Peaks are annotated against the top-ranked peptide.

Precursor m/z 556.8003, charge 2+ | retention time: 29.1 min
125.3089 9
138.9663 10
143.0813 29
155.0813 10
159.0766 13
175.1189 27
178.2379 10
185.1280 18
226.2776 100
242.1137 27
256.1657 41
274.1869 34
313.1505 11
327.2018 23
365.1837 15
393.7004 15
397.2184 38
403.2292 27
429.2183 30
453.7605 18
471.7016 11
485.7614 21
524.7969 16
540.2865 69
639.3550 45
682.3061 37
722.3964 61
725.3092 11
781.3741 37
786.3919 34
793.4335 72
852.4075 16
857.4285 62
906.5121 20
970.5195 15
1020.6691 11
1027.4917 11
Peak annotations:
  175.1189 y1
  274.1869 y2
  403.2292 y3
  540.2865 y4
  639.3550 y5
  786.3919 y6
  393.7004 y6²⁺
  857.4285 y7
  429.2183 y7²⁺
  970.5195 y8
  485.7614 y8²⁺
  143.0813 b2
  256.1657 b3
  327.2018 b4
  722.3964 y6-CH4SO
  793.4335 y7-CH4SO
  397.2184 y7-CH4SO²⁺
  906.5121 y8-CH4SO
  453.7605 y8-CH4SO²⁺
  524.7969 p-CH4SO²⁺
  185.1280 int. AL
Assignment: AALAM(+15.99)VHEVR
Certainty: very high, 99%
Mods: oxidation on M5
Molecular formula: C47H81N15O14S
Error: +4.7 ppm
Intensity explained: 68%
Bond coverage: 8 of 9
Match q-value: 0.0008
Precursor neutral mass: 1111.586 Da

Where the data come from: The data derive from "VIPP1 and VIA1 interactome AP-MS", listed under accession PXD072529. The study covers Synechocystis sp. PCC 6803 and Chlamydomonas reinhardtii. Sample conditions: extract: co-immunoprecipitation eluate, in-gel trypsin digest. The digesting enzyme was trypsin. Tandem mass spectra were obtained by HCD.